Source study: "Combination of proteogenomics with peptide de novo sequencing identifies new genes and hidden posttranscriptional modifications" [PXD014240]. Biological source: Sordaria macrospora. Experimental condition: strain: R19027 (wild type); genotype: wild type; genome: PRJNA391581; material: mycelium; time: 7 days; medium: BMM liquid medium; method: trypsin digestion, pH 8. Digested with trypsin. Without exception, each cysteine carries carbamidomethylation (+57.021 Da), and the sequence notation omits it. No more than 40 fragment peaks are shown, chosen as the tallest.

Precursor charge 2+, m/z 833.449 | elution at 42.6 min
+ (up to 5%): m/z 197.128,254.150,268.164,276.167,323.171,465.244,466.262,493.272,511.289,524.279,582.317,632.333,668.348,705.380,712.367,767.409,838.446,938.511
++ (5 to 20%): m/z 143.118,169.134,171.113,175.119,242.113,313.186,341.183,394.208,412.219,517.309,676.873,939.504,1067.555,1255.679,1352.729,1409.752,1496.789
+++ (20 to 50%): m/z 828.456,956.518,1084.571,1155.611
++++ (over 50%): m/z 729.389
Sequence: AVSGPVAQQVPDQLTR (confident)
Elemental formula: C71H120N22O24; Calculated mass: 1664.8846 Da; Explained intensity: 80%; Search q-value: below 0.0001; Source protein: Alpha-methylacyl-CoA racemase (SMACR_04486, A0A8S8ZUR6); Taxon: Sordaria macrospora; Measured neutral mass: 1664.883 Da
Matched peaks: 143.12 [a2] | 169.13 [internal PV-CO] | 171.11 [b2] | 175.12 [y1] | 197.13 [internal PV] | 242.11 [internal SGP] | 254.15 [internal GPV] | 268.16 [internal PVA] | 276.17 [y2] | 341.18 [internal VSGP] | 394.21 [b5-H2O] | 412.22 [b5] | 493.27 [b6-H2O] | 511.29 [b6] | 517.31 [y4] | 524.28 [internal PVAQQ] | 632.33 [y5] | 712.37 [y6-NH3] | 729.39 [y6] | 828.46 [y7] | 838.45 [b9] | 938.51 [y8-H2O] | 956.52 [y8] | 1067.56 [y9-NH3] | 1084.57 [y9] | 1155.61 [y10]